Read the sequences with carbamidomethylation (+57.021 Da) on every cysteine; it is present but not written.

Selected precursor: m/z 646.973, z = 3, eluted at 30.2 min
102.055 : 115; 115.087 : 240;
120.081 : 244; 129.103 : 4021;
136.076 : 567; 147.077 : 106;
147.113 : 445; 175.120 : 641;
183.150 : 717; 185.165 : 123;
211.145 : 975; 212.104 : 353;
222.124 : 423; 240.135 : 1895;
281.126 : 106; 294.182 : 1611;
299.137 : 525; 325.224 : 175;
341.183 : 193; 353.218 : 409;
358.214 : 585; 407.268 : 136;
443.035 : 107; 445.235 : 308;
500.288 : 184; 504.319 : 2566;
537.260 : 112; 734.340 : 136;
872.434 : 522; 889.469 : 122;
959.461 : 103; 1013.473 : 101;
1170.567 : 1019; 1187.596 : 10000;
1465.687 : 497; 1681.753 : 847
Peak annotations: y10 = 1187.596; b2-H2O = 240.135; y10-NH3 = 1170.567; y14 = 1681.753; y1 = 175.120; Y immonium = 136.076; int PNS = 299.137; y7-NH3 = 872.434; y12 = 1465.687; int PN = 212.104; y7^2 = 445.235; F immonium = 120.081; b3-H2O = 341.183; y7 = 889.469; a1 = 102.055; y9-NH3^2 = 537.260; int PNS-H2O = 281.126
Best match: EKTDYDPNSPANEFRR
Certainty: fairly high, 90%
Alternative assignments: none
Modifications: none; Formula: C82H123N25O30; Calculated monoisotopic mass: 1937.8868 Da; Intensity explained: 58%; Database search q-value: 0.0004; Observed mass: 1937.897 Da; Residues the ladder does not order: E1-K2, T3-D4, Y5-D6, P7-S9, P10-R15

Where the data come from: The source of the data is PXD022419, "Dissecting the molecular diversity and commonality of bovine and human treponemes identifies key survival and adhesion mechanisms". Conditions of this sample: organism: Treponema sp. T19; material: cell pellet. Digestion was done with trypsin. Measured on Q Exactive.